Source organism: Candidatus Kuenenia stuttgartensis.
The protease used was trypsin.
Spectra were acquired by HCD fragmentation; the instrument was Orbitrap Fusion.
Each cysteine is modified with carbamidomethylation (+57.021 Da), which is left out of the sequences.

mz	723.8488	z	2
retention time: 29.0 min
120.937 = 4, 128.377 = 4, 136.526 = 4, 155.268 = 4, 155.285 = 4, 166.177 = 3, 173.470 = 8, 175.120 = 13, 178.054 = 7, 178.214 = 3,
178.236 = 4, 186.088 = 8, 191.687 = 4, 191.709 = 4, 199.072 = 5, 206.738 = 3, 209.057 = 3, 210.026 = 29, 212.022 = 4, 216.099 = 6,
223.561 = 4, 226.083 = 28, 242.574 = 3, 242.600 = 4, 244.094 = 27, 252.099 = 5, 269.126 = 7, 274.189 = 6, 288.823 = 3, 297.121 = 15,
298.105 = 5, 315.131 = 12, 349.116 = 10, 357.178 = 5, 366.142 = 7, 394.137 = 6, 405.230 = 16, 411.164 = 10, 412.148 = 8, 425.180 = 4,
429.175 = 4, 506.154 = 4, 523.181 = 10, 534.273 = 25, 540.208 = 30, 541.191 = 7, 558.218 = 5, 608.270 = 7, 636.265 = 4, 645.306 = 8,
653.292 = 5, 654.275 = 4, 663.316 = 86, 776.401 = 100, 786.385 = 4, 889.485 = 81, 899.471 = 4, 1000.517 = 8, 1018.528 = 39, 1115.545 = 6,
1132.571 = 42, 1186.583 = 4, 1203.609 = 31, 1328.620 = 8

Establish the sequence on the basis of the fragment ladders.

Neutral mass 1445.683 Da (precursor m/z 723.8488, 2+).

y series, read from the C-terminus, beginning at water plus a proton (19.018):
y1 175.120: +156.102 = R
y2 274.189: +99.069 = V
y3 405.230: +131.041 = M
y4 534.273: +129.043 = E
y5 663.316: +129.043 = E
y6 776.401: +113.085 = L/I
y7 889.485: +113.084 = L/I
y8 1018.528: +129.043 = E
y9 1132.571: +114.043 = N
y10 1203.609: +71.038 = A
Final y -> MH+: 243.08 = a gap (could be D + Q, or E + N, or G + W, in either order)

The b series goes from the N-terminus, and its starting value is a proton (1.007):
b2 244.094: +243.087 = a gap (could be D + Q, or E + N, or G + W, in either order)
b3 315.131: +71.037 = A
b4 429.175: +114.044 = N
b5 558.218: +129.043 = E

These steps get as far as [gap 243.087]ANELLEEMVR, leaving the gaps open. Any L could be I.

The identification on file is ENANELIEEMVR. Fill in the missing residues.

- EN: calculated 243.086, observed 243.087
Peptide mass: 1445.682 Da (calculated).

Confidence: firm
Assignments: y6 (776.40), y5 (663.32), y7 (889.49), y9 (1132.57), y8 (1018.53), y10 (1203.61), b5-H2O (540.21), b2-H2O (226.08), b2 (244.09), y4 (534.27), y3 (405.23), b3-H2O (297.12), y1 (175.12), b3 (315.13), b4-H2O (411.16), y5-H2O (645.31), y8-H2O (1000.52), int. NA (186.09), b4-NH3 (412.15), b5-NH3 (541.19), a2 (216.10), y2 (274.19), y9-NH3 (1115.55), b5 (558.22), b3-NH3 (298.11), int. NEL (357.18), b6-H2O (653.29), b4 (429.18), b6-NH3 (654.28), y10-NH3 (1186.58)